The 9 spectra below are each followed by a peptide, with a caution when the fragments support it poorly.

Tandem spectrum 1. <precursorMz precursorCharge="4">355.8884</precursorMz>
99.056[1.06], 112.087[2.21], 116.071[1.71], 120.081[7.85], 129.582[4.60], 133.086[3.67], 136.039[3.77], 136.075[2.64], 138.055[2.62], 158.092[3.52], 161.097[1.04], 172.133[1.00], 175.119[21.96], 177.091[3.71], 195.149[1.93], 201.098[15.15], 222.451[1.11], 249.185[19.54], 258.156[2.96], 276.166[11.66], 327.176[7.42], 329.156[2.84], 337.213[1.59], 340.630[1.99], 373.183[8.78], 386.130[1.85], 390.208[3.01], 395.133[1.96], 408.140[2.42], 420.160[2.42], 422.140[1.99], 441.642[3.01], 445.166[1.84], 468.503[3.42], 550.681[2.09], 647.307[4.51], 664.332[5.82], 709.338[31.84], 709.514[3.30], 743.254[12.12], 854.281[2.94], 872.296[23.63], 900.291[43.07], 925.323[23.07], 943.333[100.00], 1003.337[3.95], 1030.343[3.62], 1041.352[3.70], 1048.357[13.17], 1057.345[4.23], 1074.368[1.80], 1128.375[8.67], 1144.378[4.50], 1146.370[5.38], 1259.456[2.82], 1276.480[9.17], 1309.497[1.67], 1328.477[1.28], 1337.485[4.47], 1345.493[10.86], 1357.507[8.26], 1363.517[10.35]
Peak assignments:
m/z 112.087: immonium R-NH3
m/z 120.081: immonium F
m/z 129.582: y2-H2O++
m/z 136.075: immonium Y
m/z 158.092: y1-NH3
m/z 175.119: y1
m/z 258.156: y2-H2O
m/z 276.166: y2
m/z 373.183: y3-NH3
m/z 390.208: y3
m/z 872.296: a7
m/z 900.291: b7
m/z 1259.456: y9-NH3
m/z 1276.480: y9
m/z 1345.493: y10-H2O
m/z 1363.517: y10
Best match: GSFYFMEMNTR plus a calcium ion in place of two protons (+37.947 Da), site not determined
Confidence: 0.90

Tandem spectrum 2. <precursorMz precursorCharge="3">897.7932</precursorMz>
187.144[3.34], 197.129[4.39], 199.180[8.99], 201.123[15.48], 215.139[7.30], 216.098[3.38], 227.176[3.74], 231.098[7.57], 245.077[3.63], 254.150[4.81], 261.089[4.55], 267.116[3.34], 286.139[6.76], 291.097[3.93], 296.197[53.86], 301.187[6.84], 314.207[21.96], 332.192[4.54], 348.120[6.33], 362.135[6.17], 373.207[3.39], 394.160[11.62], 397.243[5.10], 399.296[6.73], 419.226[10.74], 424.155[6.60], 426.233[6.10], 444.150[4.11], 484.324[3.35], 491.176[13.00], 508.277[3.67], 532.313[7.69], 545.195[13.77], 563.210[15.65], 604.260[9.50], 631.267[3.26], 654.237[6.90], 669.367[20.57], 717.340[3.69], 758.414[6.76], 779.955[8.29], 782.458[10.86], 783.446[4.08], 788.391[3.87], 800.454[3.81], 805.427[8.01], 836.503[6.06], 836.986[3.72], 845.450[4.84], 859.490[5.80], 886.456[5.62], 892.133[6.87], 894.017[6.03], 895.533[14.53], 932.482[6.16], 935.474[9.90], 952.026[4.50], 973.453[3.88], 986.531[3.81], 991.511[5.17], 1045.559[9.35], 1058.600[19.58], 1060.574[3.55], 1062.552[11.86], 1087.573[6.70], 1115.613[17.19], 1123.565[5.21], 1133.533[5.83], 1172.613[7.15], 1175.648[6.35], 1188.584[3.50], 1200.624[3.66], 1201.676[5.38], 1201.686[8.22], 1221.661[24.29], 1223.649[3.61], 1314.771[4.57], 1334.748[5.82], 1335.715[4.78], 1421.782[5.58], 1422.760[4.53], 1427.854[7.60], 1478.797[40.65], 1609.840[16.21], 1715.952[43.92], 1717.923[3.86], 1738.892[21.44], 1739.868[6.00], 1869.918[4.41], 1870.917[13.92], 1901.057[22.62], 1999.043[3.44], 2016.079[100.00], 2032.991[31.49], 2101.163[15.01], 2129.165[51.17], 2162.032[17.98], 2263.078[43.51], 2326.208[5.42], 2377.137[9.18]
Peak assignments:
m/z 201.123: b2
m/z 296.197: b3-H2O
m/z 314.207: b3
m/z 332.192: y3
m/z 394.160: internal TEY
m/z 419.226: y4
m/z 424.155: internal EYM
m/z 532.313: y5
m/z 669.367: y6
m/z 782.458: y7
m/z 805.427: y14++
m/z 895.533: y8
m/z 935.474: y16++
m/z 1058.600: y9
m/z 1188.584: y20++
m/z 1221.661: y10
m/z 1334.748: y11
m/z 1421.782: y12
m/z 1478.797: y13
m/z 1609.840: y14
m/z 1738.892: y15
m/z 1869.918: y16
m/z 1870.917: y16 13C
m/z 2032.991: y17
m/z 2162.032: y18
m/z 2263.078: y19
Best match: LSLITEYMEMGSLYYLLHLSGQK isolated at M+2
Confidence: 0.99
Elemental formula: C123H193N27O36S2; Cleavages seen: 19 of 22; Order not shown by the fragments: L1-S2, G21-K23

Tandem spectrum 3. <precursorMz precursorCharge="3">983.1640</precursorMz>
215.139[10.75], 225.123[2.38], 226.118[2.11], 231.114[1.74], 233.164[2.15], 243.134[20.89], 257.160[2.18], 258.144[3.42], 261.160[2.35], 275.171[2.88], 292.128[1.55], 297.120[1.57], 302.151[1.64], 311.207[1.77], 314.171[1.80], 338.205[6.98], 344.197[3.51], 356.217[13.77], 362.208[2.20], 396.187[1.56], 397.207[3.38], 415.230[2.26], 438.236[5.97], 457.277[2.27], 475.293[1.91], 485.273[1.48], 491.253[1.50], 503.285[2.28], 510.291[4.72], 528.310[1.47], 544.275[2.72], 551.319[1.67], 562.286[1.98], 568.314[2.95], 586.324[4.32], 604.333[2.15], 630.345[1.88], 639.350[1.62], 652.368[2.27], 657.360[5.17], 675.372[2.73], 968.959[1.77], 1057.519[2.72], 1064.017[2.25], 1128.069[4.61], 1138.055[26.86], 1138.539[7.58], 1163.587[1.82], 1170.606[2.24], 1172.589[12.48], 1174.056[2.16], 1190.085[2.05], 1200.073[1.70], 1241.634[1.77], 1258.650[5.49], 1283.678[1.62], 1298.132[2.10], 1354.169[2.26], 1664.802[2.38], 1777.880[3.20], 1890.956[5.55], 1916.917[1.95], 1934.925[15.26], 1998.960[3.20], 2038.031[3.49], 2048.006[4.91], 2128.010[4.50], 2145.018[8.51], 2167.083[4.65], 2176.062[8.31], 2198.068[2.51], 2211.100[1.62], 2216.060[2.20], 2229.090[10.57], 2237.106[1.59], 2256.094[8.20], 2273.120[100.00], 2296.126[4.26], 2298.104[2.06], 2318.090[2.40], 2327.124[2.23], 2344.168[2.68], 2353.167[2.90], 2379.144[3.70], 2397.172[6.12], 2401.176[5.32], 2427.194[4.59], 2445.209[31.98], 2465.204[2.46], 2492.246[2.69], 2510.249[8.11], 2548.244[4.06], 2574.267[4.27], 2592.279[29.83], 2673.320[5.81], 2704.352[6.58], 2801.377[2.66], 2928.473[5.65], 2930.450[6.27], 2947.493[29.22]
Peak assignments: none made
Best match: no reliable match

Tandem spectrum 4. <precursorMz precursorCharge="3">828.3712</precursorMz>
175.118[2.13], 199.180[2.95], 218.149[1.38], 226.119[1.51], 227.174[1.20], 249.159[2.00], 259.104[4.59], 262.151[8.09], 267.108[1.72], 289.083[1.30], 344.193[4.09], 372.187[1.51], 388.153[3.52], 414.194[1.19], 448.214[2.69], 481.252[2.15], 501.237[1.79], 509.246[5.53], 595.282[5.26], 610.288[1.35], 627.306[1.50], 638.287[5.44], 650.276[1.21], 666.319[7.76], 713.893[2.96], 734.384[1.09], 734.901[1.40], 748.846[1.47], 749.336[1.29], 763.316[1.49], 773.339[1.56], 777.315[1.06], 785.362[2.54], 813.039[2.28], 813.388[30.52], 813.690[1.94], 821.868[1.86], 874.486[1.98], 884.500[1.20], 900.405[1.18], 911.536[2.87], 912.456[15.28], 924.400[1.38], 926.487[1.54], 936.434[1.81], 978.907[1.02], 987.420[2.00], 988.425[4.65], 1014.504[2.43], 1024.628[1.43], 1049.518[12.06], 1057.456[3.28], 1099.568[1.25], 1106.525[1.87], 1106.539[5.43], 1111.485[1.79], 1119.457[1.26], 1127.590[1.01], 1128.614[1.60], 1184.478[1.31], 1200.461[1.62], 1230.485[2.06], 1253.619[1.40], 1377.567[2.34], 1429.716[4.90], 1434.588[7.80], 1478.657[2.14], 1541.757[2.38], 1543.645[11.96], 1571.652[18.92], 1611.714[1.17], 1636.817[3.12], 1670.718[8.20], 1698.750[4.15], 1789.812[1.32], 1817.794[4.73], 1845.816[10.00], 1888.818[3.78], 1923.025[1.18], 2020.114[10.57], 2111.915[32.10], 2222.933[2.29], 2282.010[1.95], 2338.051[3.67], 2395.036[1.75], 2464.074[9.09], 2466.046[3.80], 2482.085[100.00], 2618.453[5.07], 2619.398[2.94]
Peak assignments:
m/z 175.118: y1
m/z 259.104: b4
m/z 262.151: y2
m/z 267.108: internal HE
m/z 344.193: a5
m/z 372.187: b5
m/z 448.214: y4
m/z 481.252: a6
m/z 509.246: b6
m/z 595.282: y5
m/z 627.306: y11++
m/z 638.287: b7
m/z 666.319: y6
m/z 748.846: y13++
m/z 777.315: b15-H2O++
m/z 785.362: b8
m/z 813.388: y7
m/z 912.456: y8
m/z 987.420: b10
m/z 1049.518: y9
m/z 1106.539: y10
m/z 1111.485: b21++
m/z 1377.567: b13
m/z 1434.588: b14
m/z 1543.645: a15
m/z 1571.652: b15
m/z 1611.714: y14
m/z 1670.718: b16
m/z 1698.750: y15
m/z 1817.794: b17
m/z 1845.816: y16
m/z 1888.818: b18
m/z 2111.915: y18
m/z 2282.010: y20
Best match: SGGGIHEFSDS(fo)QFGHVFAFGESR
Confidence: 0.90
Elemental formula: C110H151N31O36; Cleavages seen: 18 of 22; Order not shown by the fragments: S1-G3, S11-Q12, G20-E21

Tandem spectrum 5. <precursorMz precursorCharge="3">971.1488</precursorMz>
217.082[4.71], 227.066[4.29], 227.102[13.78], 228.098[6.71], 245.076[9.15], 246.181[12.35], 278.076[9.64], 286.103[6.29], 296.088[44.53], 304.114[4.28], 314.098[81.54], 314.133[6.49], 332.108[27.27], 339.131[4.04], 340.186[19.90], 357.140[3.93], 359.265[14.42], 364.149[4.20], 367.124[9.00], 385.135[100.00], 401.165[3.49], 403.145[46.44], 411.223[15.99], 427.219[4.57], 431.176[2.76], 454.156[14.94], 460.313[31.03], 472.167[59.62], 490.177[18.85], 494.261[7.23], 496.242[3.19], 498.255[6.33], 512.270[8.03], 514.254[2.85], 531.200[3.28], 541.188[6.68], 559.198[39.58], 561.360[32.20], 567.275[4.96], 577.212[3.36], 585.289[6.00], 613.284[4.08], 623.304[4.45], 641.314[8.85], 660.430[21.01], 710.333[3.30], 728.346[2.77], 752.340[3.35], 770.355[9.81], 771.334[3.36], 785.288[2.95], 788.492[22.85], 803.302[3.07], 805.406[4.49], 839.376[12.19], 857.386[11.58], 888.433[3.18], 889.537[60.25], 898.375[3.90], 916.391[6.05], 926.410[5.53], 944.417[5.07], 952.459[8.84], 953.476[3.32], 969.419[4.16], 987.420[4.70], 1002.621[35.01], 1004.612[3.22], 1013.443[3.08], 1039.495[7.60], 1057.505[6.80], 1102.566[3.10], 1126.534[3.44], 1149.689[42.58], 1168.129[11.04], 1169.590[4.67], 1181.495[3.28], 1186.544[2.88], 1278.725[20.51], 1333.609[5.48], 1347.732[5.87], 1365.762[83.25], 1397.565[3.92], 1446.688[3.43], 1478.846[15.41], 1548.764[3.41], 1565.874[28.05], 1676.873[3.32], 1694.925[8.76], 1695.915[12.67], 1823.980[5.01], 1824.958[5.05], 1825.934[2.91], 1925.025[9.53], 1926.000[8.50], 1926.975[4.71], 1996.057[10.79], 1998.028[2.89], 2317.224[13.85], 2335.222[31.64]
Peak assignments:
m/z 217.082: a2
m/z 227.066: b2-H2O
m/z 227.102: internal PE
m/z 245.076: b2
m/z 246.181: y2
m/z 304.114: a3
m/z 314.098: b3-H2O
m/z 314.133: internal SPE
m/z 332.108: b3
m/z 340.186: internal PEL
m/z 359.265: y3
m/z 364.149: internal SEF
m/z 385.135: b4-H2O
m/z 401.165: internal SSPE
m/z 403.145: b4
m/z 411.223: internal PELA
m/z 427.219: internal SPEL
m/z 431.176: internal ATEE
m/z 460.313: y4
m/z 472.167: b5-H2O
m/z 490.177: b5
m/z 512.270: internal PELAT
m/z 559.198: b6-H2O
m/z 561.360: y5
m/z 577.212: b6
m/z 641.314: internal PELATE
m/z 660.430: y6
m/z 785.288: b8-H2O
m/z 788.492: y7
m/z 803.302: b8
m/z 889.537: y8
m/z 898.375: b9-H2O
m/z 916.391: b9
m/z 969.419: b10-H2O
m/z 987.420: b10
m/z 1002.621: y9
m/z 1149.689: y10
m/z 1168.129: y21++
m/z 1278.725: y11
m/z 1365.762: y12
m/z 1478.846: y13
m/z 1565.874: y14
m/z 1694.925: y15
m/z 1695.915: y15 13C
m/z 1823.980: y16
m/z 1925.025: y17
m/z 1996.057: y18
m/z 2317.224: y21-H2O
m/z 2335.222: y21
Best match: (fo)-ESSASSPELATEESISEFLTQVTTLVK
Confidence: 0.90
Elemental formula: C125H203N29O50; Cleavages seen: 23 of 26; Order not shown by the fragments: E1-S2, P7-E8, V26-K27

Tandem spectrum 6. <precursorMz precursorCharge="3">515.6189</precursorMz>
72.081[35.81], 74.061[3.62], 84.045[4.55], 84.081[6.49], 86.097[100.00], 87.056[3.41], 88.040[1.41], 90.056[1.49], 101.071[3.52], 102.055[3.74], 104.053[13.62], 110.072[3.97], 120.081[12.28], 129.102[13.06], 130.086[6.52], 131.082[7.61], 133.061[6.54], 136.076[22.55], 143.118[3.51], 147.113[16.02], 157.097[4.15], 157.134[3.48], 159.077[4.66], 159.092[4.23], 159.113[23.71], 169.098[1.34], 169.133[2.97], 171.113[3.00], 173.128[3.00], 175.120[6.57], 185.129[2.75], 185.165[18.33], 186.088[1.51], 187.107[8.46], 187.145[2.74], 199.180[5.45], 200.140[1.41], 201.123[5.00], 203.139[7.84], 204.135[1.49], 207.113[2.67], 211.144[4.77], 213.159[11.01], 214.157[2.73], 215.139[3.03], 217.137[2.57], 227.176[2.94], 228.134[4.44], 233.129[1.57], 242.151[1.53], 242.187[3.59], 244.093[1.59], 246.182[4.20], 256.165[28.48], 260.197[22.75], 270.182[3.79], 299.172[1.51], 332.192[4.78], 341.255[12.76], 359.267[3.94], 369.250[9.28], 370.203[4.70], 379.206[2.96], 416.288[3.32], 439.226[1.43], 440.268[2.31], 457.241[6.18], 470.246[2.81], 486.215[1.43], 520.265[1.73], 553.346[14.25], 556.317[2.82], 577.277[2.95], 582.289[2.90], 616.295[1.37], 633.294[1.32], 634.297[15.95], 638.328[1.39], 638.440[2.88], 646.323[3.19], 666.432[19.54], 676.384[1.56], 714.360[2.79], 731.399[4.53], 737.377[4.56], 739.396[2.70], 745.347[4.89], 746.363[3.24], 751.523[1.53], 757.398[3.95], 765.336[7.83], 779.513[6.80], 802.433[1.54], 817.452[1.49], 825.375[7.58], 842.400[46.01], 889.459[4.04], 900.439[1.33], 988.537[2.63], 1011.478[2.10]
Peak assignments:
m/z 72.081: immonium V
m/z 74.061: y1++
m/z 84.081: immonium K-NH3
m/z 86.097: immonium L/I
m/z 104.053: immonium M
m/z 129.102: y1-H2O
m/z 130.086: y1-NH3
m/z 147.113: y1
m/z 186.088: internal GAG
m/z 187.107: y2-NH3
m/z 204.135: y2
m/z 332.192: y4
m/z 440.268: b4
m/z 520.265: y6
m/z 553.346: b5
m/z 577.277: y7
m/z 634.297: y8
m/z 666.432: b6
m/z 751.523: a7
m/z 765.336: y9
m/z 779.513: b7
Best match: RSPVLLLMGGGMGAGK isolated at M+1
Confidence: 0.99
Elemental formula: C66H118N20O18S2; Cleavages seen: 10 of 15; Order not shown by the fragments: R1-V4, G11-M12, G13-A14

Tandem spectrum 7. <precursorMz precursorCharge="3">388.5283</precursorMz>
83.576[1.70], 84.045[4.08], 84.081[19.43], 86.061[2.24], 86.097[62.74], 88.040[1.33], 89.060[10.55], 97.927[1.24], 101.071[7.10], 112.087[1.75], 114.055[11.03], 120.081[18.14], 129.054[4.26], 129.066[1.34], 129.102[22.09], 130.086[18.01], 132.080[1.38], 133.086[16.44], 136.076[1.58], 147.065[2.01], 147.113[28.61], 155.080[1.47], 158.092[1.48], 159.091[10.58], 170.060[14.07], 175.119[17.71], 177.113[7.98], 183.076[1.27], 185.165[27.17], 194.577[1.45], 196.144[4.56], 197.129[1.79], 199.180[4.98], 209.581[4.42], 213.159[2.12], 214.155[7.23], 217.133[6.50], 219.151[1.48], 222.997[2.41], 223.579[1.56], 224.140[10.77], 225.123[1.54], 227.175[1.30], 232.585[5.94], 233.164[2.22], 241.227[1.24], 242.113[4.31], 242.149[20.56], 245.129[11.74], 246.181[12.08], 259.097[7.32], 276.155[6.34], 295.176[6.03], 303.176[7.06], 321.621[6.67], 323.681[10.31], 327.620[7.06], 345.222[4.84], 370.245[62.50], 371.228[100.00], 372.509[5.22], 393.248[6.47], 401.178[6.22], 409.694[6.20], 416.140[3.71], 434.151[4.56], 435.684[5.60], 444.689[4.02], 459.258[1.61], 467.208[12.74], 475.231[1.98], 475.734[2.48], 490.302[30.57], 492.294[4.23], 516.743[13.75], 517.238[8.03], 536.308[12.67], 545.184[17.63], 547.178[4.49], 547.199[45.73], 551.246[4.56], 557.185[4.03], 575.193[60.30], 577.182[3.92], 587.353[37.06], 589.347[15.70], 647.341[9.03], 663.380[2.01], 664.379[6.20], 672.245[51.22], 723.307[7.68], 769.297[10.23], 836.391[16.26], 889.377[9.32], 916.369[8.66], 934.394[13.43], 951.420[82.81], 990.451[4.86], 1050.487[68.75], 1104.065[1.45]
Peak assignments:
m/z 84.045: immonium Q-NH3
m/z 86.097: immonium L/I
m/z 88.040: immonium D
m/z 101.071: immonium Q
m/z 112.087: immonium R-NH3
m/z 158.092: y1-NH3
m/z 175.119: y1
m/z 185.165: a2
m/z 213.159: b2
m/z 303.176: y2
m/z 409.694: y7-H2O++
m/z 467.208: y8-H2O++
m/z 516.743: y9-H2O++
m/z 517.238: y9-NH3++
m/z 723.307: y6
m/z 836.391: y7
m/z 934.394: y8-NH3
m/z 951.420: y8
m/z 1050.487: y9
Best match: LVDLPGLDQR with a calcium ion in place of two protons (+37.947 Da); the site is not settled
Confidence: 0.90

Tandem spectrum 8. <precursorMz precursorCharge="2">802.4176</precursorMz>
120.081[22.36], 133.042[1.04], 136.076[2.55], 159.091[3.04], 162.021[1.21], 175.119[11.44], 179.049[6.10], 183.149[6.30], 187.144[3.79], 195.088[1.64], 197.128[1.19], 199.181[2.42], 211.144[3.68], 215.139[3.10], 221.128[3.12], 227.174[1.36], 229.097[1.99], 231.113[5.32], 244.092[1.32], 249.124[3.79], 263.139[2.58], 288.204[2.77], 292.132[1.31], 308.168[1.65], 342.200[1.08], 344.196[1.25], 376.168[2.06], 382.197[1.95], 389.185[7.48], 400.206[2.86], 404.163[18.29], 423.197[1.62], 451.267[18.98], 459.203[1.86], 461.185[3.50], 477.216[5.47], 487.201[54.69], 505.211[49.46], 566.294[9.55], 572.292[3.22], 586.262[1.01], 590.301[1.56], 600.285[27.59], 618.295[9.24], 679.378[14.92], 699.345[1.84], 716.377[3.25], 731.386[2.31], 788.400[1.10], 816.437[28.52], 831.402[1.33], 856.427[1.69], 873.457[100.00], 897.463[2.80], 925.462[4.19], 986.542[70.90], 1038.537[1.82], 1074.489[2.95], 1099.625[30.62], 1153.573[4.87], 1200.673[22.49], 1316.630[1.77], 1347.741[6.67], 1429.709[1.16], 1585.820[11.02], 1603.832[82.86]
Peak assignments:
m/z 120.081: immonium F
m/z 136.076: immonium Y
m/z 175.119: y1
m/z 187.144: internal TL-CO
m/z 195.088: internal GH
m/z 197.128: internal TL-H2O
m/z 199.181: internal LL-CO
m/z 215.139: internal TL
m/z 221.128: internal FT-CO
m/z 227.174: internal LL
m/z 229.097: a2
m/z 231.113: internal FT-H2O
m/z 249.124: internal FT
m/z 288.204: y2
m/z 376.168: a3
m/z 400.206: y6-NH3++
m/z 404.163: b3
m/z 423.197: internal GHLD
m/z 451.267: y3
m/z 477.216: a4
m/z 487.201: b4-H2O
m/z 505.211: b4
m/z 566.294: y4
m/z 590.301: a5
m/z 600.285: b5-H2O
m/z 618.295: b5
m/z 679.378: y5
m/z 731.386: b6
m/z 788.400: b7
m/z 816.437: y6
m/z 856.427: y7-NH3
m/z 873.457: y7
m/z 897.463: a8
m/z 925.462: b8
m/z 986.542: y8
m/z 1038.537: b9
m/z 1099.625: y9
m/z 1153.573: b10
m/z 1200.673: y10
m/z 1316.630: b11
m/z 1347.741: y11
m/z 1429.709: b12
m/z 1603.832: prec
Best match: C(pyrocam)LFTLLGHLDYIR
Confidence: 0.75

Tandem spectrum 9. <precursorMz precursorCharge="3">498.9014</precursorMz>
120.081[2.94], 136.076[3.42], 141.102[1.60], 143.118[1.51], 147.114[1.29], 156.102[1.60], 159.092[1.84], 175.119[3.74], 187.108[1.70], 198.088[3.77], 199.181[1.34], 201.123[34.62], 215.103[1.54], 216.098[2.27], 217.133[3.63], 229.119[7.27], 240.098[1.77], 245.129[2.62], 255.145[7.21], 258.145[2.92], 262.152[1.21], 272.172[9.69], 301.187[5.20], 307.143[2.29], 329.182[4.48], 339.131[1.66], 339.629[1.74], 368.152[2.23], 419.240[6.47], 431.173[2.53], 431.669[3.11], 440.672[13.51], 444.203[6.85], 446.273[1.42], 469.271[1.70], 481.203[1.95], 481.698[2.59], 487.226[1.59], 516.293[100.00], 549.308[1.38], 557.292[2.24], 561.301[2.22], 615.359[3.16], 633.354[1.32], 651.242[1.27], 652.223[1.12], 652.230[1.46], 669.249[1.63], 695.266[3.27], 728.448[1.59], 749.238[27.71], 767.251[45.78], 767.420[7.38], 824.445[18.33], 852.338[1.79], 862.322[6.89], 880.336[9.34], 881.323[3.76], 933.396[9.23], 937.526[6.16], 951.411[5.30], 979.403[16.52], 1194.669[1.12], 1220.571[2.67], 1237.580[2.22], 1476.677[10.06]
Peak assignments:
m/z 120.081: immonium F
m/z 175.119: y1
m/z 201.123: internal DL-CO
m/z 217.133: internal PF-CO
m/z 229.119: internal DL
m/z 240.098: b2-H2O
m/z 245.129: internal PF
m/z 255.145: y2-NH3
m/z 272.172: y2
m/z 368.152: b3-H2O
m/z 419.240: y3
m/z 516.293: y4
m/z 615.359: y5
m/z 652.223: b5
m/z 728.448: y6
m/z 749.238: b6-H2O
m/z 767.251: b6
m/z 852.338: a7
m/z 862.322: b7-H2O
m/z 880.336: b7
m/z 951.411: a8
m/z 979.403: b8
m/z 1220.571: y10-NH3
m/z 1237.580: y10
Best match: EQQIDDLVPFPR with a calcium ion in place of two protons (+37.947 Da) (unlocalised)
Confidence: 0.90

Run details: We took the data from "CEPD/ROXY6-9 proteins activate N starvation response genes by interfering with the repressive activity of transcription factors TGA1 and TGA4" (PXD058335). organism=Arabidopsis thaliana. Proteolysis: trypsin. Acquired on Q Exactive HF. Fragments with a clear isotope pattern were recalculated as singly charged ions.